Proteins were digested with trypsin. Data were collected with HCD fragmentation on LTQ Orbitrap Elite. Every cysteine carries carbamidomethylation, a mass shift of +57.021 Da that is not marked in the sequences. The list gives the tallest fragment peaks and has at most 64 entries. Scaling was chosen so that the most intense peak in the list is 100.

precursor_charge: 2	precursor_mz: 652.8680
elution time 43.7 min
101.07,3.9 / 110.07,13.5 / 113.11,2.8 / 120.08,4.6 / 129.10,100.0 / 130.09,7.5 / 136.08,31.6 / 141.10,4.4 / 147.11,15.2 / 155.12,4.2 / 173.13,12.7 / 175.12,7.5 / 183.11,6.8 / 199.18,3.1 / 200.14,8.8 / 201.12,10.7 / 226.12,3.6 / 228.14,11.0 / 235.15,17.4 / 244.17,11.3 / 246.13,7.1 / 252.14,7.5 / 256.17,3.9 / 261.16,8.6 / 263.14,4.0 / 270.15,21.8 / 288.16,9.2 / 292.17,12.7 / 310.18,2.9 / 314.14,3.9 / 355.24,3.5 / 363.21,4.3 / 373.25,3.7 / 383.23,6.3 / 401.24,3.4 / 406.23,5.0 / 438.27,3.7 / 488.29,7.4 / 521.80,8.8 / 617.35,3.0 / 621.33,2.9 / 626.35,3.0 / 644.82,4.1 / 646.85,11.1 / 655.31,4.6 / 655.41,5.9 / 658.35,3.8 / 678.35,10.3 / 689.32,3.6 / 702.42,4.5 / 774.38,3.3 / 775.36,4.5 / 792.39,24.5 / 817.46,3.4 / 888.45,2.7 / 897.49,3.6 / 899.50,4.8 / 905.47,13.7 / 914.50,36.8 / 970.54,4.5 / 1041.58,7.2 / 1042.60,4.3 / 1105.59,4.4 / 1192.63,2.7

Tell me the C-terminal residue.
Lysine (K).

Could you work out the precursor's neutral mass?
1303.721 Da, from (m/z − 1.00728) × 2.

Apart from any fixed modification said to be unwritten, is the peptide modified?
Modifications to report: none.

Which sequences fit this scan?
VYKPDTIGGLNK
Conf.: 0.99

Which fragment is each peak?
{"129.10": "y1-H2O", "130.09": "y1-NH3", "136.08": "Y immonium", "147.11": "y1", "228.14": "IGG internal", "235.15": "a2", "261.16": "y2", "263.14": "b2", "314.14": "PDT internal", "488.29": "b4", "521.80": "y10^2", "702.42": "y7", "817.46": "b7", "914.50": "y9", "1042.60": "y10"}
Likely interfering peptide: LSSLINGSQGTTK [z=2] - b2 201.12, b3 288.16, b4 401.24, y4 406.23, y6 621.33, y7 678.35, y8 792.39, y9 905.47, y11 1105.59, y12 1192.63